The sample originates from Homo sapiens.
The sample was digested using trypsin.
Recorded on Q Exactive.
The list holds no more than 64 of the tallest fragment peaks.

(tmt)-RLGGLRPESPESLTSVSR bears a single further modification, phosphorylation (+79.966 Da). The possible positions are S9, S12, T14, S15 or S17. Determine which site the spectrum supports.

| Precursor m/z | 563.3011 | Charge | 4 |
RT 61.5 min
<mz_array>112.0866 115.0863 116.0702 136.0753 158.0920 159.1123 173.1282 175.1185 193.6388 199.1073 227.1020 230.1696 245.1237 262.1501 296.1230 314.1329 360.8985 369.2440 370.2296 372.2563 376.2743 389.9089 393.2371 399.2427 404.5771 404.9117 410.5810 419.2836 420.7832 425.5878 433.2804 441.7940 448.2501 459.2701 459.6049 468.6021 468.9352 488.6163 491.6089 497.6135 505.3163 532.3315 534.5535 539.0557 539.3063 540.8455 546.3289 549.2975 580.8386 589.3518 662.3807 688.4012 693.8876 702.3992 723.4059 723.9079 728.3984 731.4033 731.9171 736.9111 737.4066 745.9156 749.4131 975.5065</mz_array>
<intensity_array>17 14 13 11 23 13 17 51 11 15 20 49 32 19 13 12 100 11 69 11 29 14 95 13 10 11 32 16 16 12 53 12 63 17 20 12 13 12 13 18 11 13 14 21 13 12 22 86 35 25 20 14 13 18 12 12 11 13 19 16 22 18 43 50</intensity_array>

The peptide is (tmt)-RLGGLRPES(ph)PESLTSVSR, with the modification on S9. The signal assigned to y7 at 749.4131 and y9 at 975.5065 is compatible with S9 and not with S12. There is a fit between y5 at 549.2975, y7 at 749.4131 and y9 at 975.5065 and S9, and none between y5 at 549.2975, y7 at 749.4131 and y9 at 975.5065 and T14. Putting the modification on S9 matches y4 at 448.2501, y5 at 549.2975 and y9 at 975.5065; putting it on S15 does not.

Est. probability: 0.99
Labelled peaks: Imm-R-NH3 at 112.09; y1-NH3 at 158.09; y1 at 175.12; b1^2+ at 193.64; int. PE-CO at 199.11; int. PE at 227.10; tag ion at 230.17; y2-NH3 at 245.12; y2 at 262.15; int. PES-H2O at 296.12; int. PES at 314.13; b8^3+ at 370.23; b6-NH3^2+ at 433.28; b6^2+ at 441.79; y4 at 448.25; b8-NH3^2+ at 546.33; y5 at 549.30; b9-H3PO4^2+ at 589.35; y6 at 662.38; b11-H3PO4^2+ at 702.40; y7-H2O at 731.40; b12-H3PO4^2+ at 745.92; y7 at 749.41; y9 at 975.51